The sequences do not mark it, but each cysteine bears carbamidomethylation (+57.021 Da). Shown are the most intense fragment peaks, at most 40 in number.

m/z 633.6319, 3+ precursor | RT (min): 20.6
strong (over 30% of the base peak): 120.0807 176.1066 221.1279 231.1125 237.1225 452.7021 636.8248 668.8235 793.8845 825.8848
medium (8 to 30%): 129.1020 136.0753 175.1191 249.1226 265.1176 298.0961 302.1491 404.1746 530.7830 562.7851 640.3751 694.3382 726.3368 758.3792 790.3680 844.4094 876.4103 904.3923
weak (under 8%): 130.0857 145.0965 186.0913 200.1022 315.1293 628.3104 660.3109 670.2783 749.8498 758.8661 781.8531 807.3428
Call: FTAQDPDRYM[+15.9949]QQNIR
Assignment confidence: 99%
PTMs: oxidation on M10; Monoisotopic mass: 1897.8741 Da; Explained intensity: 70%; Bonds covered: 7 of 14; Protein's organism: Homo sapiens; Neutral mass: 1897.874 Da; Order not shown by the fragments: P6-D7, R8-I14
Fragment annotation: y1 (175.1191) | y8 2+ (562.7851) | y10 2+ (668.8235) | y11 2+ (726.3368) | y12 2+ (790.3680) | y13 2+ (825.8848) | y14 2+ (876.4103) | b2 (249.1226) | y8-CH4SO 2+ (530.7830) | y10-CH4SO 2+ (636.8248) | y11-CH4SO 2+ (694.3382) | y12-NH3 2+ (781.8531) | y13-CH4SO 2+ (793.8845) | y14-CH4SO 2+ (844.4094) | b2-H2O (231.1125) | b3-H2O (302.1491) | a2 (221.1279) | AQ internal (200.1022) | AQD internal (315.1293) | PDRYM[+15.9949]Q internal (807.3428) | F immonium (120.0807) | Y immonium (136.0753)

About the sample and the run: The sample under study is from Homo sapiens. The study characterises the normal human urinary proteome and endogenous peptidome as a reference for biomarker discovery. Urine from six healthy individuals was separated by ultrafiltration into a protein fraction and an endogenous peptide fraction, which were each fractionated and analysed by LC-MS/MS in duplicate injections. Conditions of this sample: material: urine; clinical group: healthy; extract: protein fraction (ultrafiltration retentate, digested); fraction: fraction 6; method: LC-MS/MS, Q Exactive. The experiment used HCD for fragmentation.